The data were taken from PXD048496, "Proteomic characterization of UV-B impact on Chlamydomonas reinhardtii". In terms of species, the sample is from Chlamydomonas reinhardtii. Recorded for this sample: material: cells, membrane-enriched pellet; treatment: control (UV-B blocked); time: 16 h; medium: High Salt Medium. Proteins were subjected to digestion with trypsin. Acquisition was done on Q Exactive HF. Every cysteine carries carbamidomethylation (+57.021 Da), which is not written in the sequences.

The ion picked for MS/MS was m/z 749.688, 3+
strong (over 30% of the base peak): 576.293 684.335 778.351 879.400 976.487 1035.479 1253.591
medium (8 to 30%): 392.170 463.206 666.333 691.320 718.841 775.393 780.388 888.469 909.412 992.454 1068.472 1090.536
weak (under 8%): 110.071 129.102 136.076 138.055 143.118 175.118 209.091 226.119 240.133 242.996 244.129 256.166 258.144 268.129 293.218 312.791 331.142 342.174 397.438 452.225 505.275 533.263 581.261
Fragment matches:
175.118: y(1)
392.170: y(3)
463.206: y(4)
576.293: y(5)
691.320: y(6)
778.351: y(7)
879.400: y(8)
1035.479: y(10)
331.142: b(3)
666.333: b(6)
780.388: b(7)
909.412: b(8)
992.454: b(9)-18
143.118: a(2)
240.133: int(TGV-18)
258.144: int(TGV)
110.071: Imm-H
Sequence: AVCVVHNETTTGVTSDIAGCR, probability 99%
Modifications: only the fixed ones; Formula: C90H151N29O34S2; Monoisotopic mass: 2246.0420 Da; Bond coverage: 12 of 20; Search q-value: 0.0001; Protein match: Aminotransferase class V domain-containing protein (CHLRE_01g005150v5, A8JFY9); Position in protein: 183-203; Organism: Chlamydomonas reinhardtii; Order not shown by the fragments: A1-C3, V4-H6, G12-V13, G19-C20
Likely interfering peptide: DKYDSLELTQER [z=2] - b(2) 244.129, y(4) 533.263, y(6) 775.393, y(9) 1090.536, y(10) 1253.591